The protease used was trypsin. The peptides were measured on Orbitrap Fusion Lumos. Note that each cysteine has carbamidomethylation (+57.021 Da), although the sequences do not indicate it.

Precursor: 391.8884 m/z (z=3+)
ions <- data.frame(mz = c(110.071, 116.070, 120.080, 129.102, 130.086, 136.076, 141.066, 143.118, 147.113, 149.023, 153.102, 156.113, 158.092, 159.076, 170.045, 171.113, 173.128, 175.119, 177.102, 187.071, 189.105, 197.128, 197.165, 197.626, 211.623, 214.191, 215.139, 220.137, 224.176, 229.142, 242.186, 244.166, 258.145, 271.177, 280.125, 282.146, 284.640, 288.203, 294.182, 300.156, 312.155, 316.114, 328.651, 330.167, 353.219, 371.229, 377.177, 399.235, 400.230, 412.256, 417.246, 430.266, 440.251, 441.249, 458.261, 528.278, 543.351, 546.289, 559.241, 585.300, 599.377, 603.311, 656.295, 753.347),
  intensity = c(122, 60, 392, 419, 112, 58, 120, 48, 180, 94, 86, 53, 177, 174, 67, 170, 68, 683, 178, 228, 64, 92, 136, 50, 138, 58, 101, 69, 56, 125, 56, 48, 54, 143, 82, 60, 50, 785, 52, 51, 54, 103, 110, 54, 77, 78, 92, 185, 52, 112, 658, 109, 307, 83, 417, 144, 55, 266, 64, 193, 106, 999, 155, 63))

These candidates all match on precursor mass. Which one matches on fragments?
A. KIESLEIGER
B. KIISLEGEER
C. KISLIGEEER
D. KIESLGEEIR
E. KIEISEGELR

Answer: D (KIESLGEEIR).

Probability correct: 99%
Marked peaks: 143.118 is internal-LG-CO; 158.092 is y1-NH3; 159.076 is internal-GE-CO; 171.113 is internal-LG; 175.119 is y1; 187.071 is internal-GE; 214.191 is a2; 224.176 is b2-H2O; 242.186 is b2; 258.145 is internal-SLG; 271.177 is y2-NH3; 282.146 is internal-LGE-H2O; 288.203 is y2; 300.156 is internal-LGE; 312.155 is internal-IES-H2O; 316.114 is internal-GEE; 330.167 is internal-IES; 353.219 is b3-H2O; 371.229 is b3; 399.235 is y3-H2O; 417.246 is y3; 430.266 is a4; 440.251 is b4-H2O; 458.261 is b4; 528.278 is y4-H2O; 546.289 is y4; 585.300 is y5-H2O; 603.311 is y5